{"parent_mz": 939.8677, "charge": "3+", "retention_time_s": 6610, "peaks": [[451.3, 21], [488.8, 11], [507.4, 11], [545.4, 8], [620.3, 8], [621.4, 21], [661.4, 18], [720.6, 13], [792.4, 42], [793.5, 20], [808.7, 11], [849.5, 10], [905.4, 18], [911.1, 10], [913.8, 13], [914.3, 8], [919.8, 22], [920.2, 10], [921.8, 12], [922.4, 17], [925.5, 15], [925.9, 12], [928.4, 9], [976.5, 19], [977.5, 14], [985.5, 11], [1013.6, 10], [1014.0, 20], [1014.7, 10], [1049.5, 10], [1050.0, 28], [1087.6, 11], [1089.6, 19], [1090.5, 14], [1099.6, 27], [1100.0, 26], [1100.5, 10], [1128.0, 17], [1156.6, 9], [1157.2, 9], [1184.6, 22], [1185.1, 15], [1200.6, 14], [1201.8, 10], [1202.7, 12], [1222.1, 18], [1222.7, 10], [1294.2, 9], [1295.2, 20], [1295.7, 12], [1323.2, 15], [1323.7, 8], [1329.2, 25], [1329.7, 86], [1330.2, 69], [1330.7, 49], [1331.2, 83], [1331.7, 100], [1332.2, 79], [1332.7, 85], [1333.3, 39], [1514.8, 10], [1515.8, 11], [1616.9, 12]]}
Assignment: (tmtpro)-AMLGDIAILTGGTVISEEVGLK(tmtpro) + a sodium ion in place of a proton (+21.982 Da) (site open) (0.90)
Observed mass: 2816.581 Da
Ions assigned:
451.3 y1
621.4 y3
720.6 y4
849.5 y5
1087.6 y7
1200.6 y8
1514.8 y12
808.7 y13(2+)
921.8 y15(2+)
1014.0 y17(2+)
1156.6 y20(2+)
1222.1 y21(2+)
507.4 b2
620.3 b3
792.4 b5
905.4 b6
976.5 b7
1089.6 b8
1202.7 b9
985.5 b17(2+)
1050.0 b18(2+)
1128.0 b20(2+)
1099.6 y19(2+) or b19(2+)
1184.6 b21(2+) or b9-18
793.5 b5 M+1
977.5 b7 M+1
1090.5 b8 M+1
1201.8 y8 M+1
1515.8 y12 M+1

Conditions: Material from Streptomyces formicae was analysed. Recorded for this sample: material: whole-cell biomass; medium: SFM agar; time: 5 days growth. Enzyme: trypsin. Instrument: Orbitrap Eclipse (fragmentation by CID). Fragment m/z values are accurate only to about 0.5.